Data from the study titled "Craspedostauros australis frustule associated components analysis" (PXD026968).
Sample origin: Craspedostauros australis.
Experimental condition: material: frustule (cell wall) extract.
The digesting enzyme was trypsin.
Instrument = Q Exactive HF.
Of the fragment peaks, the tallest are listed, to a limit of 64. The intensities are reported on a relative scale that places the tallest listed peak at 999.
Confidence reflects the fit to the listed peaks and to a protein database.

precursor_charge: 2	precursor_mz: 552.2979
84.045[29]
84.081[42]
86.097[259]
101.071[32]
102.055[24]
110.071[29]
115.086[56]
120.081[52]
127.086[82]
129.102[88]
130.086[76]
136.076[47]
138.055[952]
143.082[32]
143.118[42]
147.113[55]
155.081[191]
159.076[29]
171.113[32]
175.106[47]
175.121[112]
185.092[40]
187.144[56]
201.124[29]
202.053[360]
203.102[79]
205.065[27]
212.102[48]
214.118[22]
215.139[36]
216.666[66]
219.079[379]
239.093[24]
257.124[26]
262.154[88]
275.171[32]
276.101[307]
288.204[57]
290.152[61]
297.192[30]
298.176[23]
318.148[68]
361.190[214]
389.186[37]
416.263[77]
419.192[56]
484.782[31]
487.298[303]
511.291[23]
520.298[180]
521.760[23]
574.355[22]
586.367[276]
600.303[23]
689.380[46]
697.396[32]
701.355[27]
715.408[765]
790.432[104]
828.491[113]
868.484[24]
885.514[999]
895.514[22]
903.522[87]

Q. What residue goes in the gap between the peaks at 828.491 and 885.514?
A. Observed 57.023, residue mass 57.021, matched to glycine (G).

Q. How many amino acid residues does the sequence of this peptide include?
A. 10 amino acid residues.

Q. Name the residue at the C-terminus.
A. Arginine, i.e. R.

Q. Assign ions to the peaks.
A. [(175.121, "y1+ +R"), (288.204, "y2+ +I"), (416.263, "y3+ +Q"), (487.298, "y4+ +A"), (586.367, "y5+ +V"), (715.408, "y6+ +E"), (828.491, "y7+ +I"), (885.514, "y8+ +G"), (219.079, "b2+ +AM[+15.9949]"), (276.101, "b3+ +G"), (389.186, "b4+ +I"), (697.396, "y6-H2O+"), (868.484, "y8-NH3+"), (155.081, "b2-CH4SO+"), (212.102, "b3-CH4SO+"), (361.190, "a4+"), (520.298, "parent-CH4SO++"), (143.118, "int GI-CO"), (171.113, "int GI"), (205.065, "int M[+15.9949]G"), (318.148, "int M[+15.9949]GI"), (84.045, "imm E-H2O"), (86.097, "imm L/I"), (101.071, "imm Q"), (102.055, "imm E")]

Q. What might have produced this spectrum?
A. AM[+15.9949]GIEVAQIR - 0.99

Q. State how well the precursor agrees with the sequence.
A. The calculated m/z comes out at 552.2975, for an error of +0.7 ppm.